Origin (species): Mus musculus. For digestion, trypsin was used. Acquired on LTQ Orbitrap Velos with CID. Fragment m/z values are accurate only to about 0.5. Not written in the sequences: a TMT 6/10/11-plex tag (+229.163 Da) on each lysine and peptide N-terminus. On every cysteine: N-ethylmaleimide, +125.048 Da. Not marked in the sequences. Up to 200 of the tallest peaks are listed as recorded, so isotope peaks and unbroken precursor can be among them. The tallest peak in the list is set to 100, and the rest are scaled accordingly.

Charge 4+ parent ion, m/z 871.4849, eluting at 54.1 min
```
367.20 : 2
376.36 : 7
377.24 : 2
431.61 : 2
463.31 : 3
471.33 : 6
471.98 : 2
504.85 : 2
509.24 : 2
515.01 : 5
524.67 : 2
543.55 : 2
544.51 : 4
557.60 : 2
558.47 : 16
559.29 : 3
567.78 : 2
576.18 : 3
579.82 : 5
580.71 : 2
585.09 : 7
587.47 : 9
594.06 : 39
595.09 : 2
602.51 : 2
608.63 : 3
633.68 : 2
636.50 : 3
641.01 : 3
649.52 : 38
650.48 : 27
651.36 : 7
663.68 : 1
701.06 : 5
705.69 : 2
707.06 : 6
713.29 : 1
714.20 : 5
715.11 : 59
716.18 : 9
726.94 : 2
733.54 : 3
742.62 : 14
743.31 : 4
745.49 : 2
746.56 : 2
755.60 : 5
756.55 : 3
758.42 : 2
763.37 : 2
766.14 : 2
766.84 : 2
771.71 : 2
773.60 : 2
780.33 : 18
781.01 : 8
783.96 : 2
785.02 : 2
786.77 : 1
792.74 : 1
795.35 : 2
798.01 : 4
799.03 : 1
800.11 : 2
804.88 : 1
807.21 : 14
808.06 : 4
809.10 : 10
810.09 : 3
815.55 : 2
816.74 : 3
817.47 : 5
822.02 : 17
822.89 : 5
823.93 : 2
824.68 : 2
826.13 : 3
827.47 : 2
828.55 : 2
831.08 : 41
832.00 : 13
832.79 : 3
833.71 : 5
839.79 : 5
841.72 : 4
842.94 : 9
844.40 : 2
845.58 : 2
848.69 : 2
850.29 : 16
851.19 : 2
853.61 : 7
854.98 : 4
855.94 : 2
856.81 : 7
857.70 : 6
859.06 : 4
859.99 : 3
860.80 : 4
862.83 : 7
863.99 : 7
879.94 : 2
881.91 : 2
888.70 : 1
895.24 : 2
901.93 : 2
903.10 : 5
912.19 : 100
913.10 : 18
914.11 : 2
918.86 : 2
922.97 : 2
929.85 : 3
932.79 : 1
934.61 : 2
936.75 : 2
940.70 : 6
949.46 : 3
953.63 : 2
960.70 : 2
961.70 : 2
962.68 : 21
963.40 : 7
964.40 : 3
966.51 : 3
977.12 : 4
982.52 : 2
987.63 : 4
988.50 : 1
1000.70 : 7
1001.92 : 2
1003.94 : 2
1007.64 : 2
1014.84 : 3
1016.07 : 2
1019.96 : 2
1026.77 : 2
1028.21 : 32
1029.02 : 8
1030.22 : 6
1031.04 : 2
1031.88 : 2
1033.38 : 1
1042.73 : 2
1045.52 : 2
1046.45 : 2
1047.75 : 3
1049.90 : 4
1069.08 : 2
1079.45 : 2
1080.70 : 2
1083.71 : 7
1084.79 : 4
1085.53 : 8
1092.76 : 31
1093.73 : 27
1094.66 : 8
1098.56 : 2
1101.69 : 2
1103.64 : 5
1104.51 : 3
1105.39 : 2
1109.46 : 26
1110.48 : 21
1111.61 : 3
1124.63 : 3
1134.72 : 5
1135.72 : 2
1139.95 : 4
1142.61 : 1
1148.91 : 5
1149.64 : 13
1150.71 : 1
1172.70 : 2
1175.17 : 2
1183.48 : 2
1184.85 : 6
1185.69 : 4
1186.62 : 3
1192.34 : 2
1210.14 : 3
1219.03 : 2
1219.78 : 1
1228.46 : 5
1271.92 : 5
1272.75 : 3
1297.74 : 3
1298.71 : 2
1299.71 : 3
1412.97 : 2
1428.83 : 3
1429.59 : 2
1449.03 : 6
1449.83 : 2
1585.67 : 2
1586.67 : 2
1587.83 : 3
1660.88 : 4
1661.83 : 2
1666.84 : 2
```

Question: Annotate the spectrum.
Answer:
  376.36 y1
  377.24 y1 M+1
  558.47 b6²⁺
  587.47 b1
  594.06 b7²⁺
  649.52 y6²⁺
  715.11 b9²⁺
  733.54 y2
  742.62 y8²⁺
  780.33 b10²⁺
  807.21 y9²⁺
  822.02 b11-H2O²⁺
  831.08 b11²⁺
  912.19 y11²⁺
  962.68 y12²⁺
  1028.21 y13²⁺
  1047.75 y4
  1092.76 y14²⁺
  1134.72 y5
  1135.72 y5 M+1
  1297.74 y6
  1298.71 y6 M+1
  1299.71 b8
  1428.83 b9
  1660.88 b11
  1661.83 b11 M+1

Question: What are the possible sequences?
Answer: KPQESSAIEMTPIEADYSWQKK
Reliability: secure
Runners-up: none

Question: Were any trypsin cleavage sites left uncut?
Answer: Yes, 1: after K21.